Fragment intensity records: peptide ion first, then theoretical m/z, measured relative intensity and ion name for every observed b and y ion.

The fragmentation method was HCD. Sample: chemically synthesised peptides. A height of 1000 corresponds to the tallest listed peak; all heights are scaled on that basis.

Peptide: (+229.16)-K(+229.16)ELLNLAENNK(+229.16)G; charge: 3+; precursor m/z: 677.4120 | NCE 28
Peak: 294.218 / 40 [b1++]; Peak: 331.195 / 20 [y4++]; Peak: 358.739 / 240 [b2++]
Peak: 395.716 / 10 [y5++]; Peak: 415.281 / 280 [b3++]; Peak: 431.235 / 30 [y6++]
Peak: 433.297 / 150 [y2]; Peak: 471.823 / 420 [b4++]; Peak: 487.777 / 20 [y7++]
Peak: 528.845 / 910 [b5++]; Peak: 544.799 / 20 [y8++]; Peak: 547.340 / 220 [y3]
Peak: 585.387 / 1000 [b6++]; Peak: 587.428 / 20 [b1]; Peak: 620.905 / 940 [b7++]
Peak: 661.383 / 460 [y4]; Peak: 685.426 / 620 [b8++]; Peak: 716.471 / 20 [b2]
Peak: 742.448 / 160 [b9++]; Peak: 790.426 / 410 [y5]; Peak: 799.469 / 70 [b10++]
Peak: 829.555 / 40 [b3]; Peak: 861.463 / 380 [y6]; Peak: 942.639 / 40 [b4]
Peak: 974.547 / 90 [y7]; Peak: 1056.682 / 50 [b5]; Peak: 1088.590 / 100 [y8]
Peak: 1169.766 / 30 [b6]; Peak: 1201.674 / 50 [y9]; Peak: 1240.803 / 20 [b7]
Peak: 1314.758 / 10 [y10]

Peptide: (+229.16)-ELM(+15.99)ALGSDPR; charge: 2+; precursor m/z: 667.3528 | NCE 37
Peak: 175.119 / 180 [y1]; Peak: 272.172 / 1000 [y2]; Peak: 359.213 / 110 [b1]
Peak: 472.297 / 90 [b2]; Peak: 619.332 / 20 [b3]; Peak: 690.369 / 20 [b4]
Peak: 715.373 / 10 [y7]; Peak: 803.453 / 10 [b5]; Peak: 1062.534 / 50 [b8]

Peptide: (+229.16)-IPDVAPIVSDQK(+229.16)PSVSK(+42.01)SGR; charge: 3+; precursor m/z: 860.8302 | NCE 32
Peak: 175.119 / 70 [y1]; Peak: 232.140 / 20 [y2]; Peak: 319.172 / 20 [y3]
Peak: 343.254 / 1000 [b1]; Peak: 555.334 / 190 [b3]; Peak: 576.310 / 30 [y5]
Peak: 608.864 / 30 [y9++]; Peak: 654.402 / 60 [b4]; Peak: 672.893 / 430 [y10++]
Peak: 725.440 / 130 [b5]; Peak: 730.407 / 40 [y11++]; Peak: 773.923 / 40 [y12++]
Peak: 822.492 / 10 [b6]; Peak: 823.457 / 40 [y13++]; Peak: 859.463 / 250 [y8]
Peak: 928.526 / 110 [y15++]; Peak: 935.576 / 20 [b7]; Peak: 964.044 / 40 [y16++]
Peak: 1013.578 / 80 [y17++]; Peak: 1034.645 / 20 [b8]; Peak: 1071.092 / 20 [y18++]
Peak: 1119.618 / 260 [y19++]; Peak: 1203.686 / 20 [b19++]; Peak: 1236.704 / 60 [b10]
Peak: 1344.780 / 20 [y10]; Peak: 1546.839 / 30 [y12]

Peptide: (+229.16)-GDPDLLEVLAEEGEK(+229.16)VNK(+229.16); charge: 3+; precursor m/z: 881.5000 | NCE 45
Peak: 287.192 / 130 [b1]; Peak: 376.276 / 210 [y1]; Peak: 402.219 / 1000 [b2]
Peak: 473.826 / 20 [y4++]; Peak: 490.319 / 160 [y2]; Peak: 499.271 / 20 [b3]
Peak: 566.858 / 30 [y6++]; Peak: 589.387 / 110 [y3]; Peak: 614.298 / 840 [b4]
Peak: 631.379 / 20 [y7++]; Peak: 727.382 / 470 [b5]; Peak: 731.419 / 10 [y9++]
Peak: 840.466 / 200 [b6]; Peak: 946.645 / 30 [y4]; Peak: 958.559 / 20 [y13++]
Peak: 969.509 / 330 [b7]; Peak: 1068.578 / 90 [b8]; Peak: 1075.688 / 10 [y5]
Peak: 1132.709 / 30 [y6]; Peak: 1181.661 / 40 [b9]; Peak: 1261.752 / 20 [y7]
Peak: 1390.794 / 10 [y8]; Peak: 1461.831 / 20 [y9]; Peak: 1574.915 / 10 [y10]

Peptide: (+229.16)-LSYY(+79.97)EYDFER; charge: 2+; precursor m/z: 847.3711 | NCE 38
Peak: 175.119 / 620 [y1]; Peak: 304.162 / 100 [y2]; Peak: 343.254 / 430 [b1]
Peak: 430.286 / 260 [b2]; Peak: 451.230 / 1000 [y3]; Peak: 566.257 / 90 [y4]
Peak: 593.350 / 210 [b3]; Peak: 729.320 / 160 [y5]; Peak: 836.379 / 110 [b4]
Peak: 858.363 / 40 [y6]; Peak: 965.422 / 180 [b5]; Peak: 1128.485 / 40 [b6]
Peak: 1243.512 / 200 [b7]; Peak: 1264.456 / 50 [y8]; Peak: 1351.488 / 140 [y9]
Peak: 1390.581 / 20 [b8]; Peak: 1519.623 / 70 [b9]

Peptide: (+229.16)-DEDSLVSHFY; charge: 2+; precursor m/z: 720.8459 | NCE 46
Peak: 182.081 / 40 [y1]; Peak: 329.150 / 20 [y2]; Peak: 345.197 / 130 [b1]
Peak: 466.208 / 20 [y3]; Peak: 474.240 / 110 [b2]; Peak: 589.267 / 800 [b3]
Peak: 676.299 / 1000 [b4]; Peak: 789.383 / 690 [b5]; Peak: 888.451 / 180 [b6]
Peak: 975.483 / 70 [b7]

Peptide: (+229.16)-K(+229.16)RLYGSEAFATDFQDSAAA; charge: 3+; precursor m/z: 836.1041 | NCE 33
Peak: 161.092 / 70 [y2]; Peak: 232.129 / 10 [y3]; Peak: 587.428 / 10 [b1]
Peak: 646.890 / 80 [b7++]; Peak: 682.409 / 170 [b8++]; Peak: 755.943 / 300 [b9++]
Peak: 791.461 / 350 [b10++]; Peak: 841.985 / 180 [b11++]; Peak: 899.499 / 1000 [b12++]
Peak: 973.033 / 240 [b13++]; Peak: 1037.062 / 90 [b14++]; Peak: 1094.576 / 120 [b15++]
Peak: 1138.092 / 40 [b16++]; Peak: 1173.610 / 20 [b17++]

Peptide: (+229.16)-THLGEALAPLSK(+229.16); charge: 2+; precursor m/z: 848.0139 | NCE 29
Peak: 331.218 / 210 [b1]; Peak: 376.276 / 170 [y1]; Peak: 463.308 / 190 [y2]
Peak: 468.277 / 350 [b2]; Peak: 511.795 / 30 [b8++]; Peak: 576.392 / 30 [y3]
Peak: 581.361 / 430 [b3]; Peak: 638.382 / 90 [b4]; Peak: 673.445 / 1000 [y4]
Peak: 682.909 / 220 [y11++]; Peak: 744.482 / 410 [y5]; Peak: 767.425 / 300 [b5]
Peak: 838.462 / 300 [b6]; Peak: 857.566 / 220 [y6]; Peak: 928.603 / 220 [y7]
Peak: 951.546 / 330 [b7]; Peak: 1022.583 / 540 [b8]; Peak: 1057.646 / 60 [y8]
Peak: 1114.667 / 380 [y9]; Peak: 1227.751 / 150 [y10]; Peak: 1319.752 / 50 [b11]
Peak: 1364.810 / 90 [y11]